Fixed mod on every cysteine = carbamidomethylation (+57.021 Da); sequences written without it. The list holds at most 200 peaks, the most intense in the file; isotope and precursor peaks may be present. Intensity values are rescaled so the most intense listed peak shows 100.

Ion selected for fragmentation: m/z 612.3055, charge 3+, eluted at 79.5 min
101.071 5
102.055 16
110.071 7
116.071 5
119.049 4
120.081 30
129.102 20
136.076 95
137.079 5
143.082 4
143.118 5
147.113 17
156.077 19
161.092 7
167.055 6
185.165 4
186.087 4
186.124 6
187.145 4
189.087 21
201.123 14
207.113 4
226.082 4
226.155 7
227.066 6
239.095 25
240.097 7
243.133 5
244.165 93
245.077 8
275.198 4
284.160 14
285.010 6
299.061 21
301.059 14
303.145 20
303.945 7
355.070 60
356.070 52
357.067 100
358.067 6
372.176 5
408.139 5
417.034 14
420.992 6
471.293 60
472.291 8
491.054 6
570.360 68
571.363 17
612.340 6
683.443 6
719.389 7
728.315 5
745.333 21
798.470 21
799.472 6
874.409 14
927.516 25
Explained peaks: 147.113 y1; 244.165 y2; 471.293 y5; 570.360 y6; 683.443 y7; 798.470 y8; 927.516 y9; 189.087 b2; 745.333 b7; 129.102 y1-18; 226.155 y2-18; 284.160 b3-18; 728.315 b7-17; 161.092 a2; 186.087 NA internal; 227.066 ED-18 internal; 243.133 LE internal; 245.077 ED internal; 372.176 LEE internal; 408.139 YED internal; 102.055 E immonium; 136.076 Y immonium; 137.079 Y immonium iso1; 571.363 y6 iso1; 799.472 y8 iso1
Potential peptides:
1. STLEENAYEDIVGGLPK - near certain
Formula: C80H127N19O30 | Share of listed intensity explained: 53% | Bond coverage: 9 of 16 | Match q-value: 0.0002 | Source protein: DENN domain-containing protein 2B (Dennd2b, Q924W7) | Residues: 478-494 | Order taken from the database: S1-T2, L3-A7, G13-L15

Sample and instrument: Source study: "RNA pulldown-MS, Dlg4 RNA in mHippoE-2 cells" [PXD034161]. The sample was taken from Mus musculus. Sample details: strain: mHippoE-2; material: hippocampal cell line lysate; extract: RNA pulldown, streptavidin-agarose, biotin elution. The digesting enzyme was trypsin. Acquisition instrument: Q Exactive HF.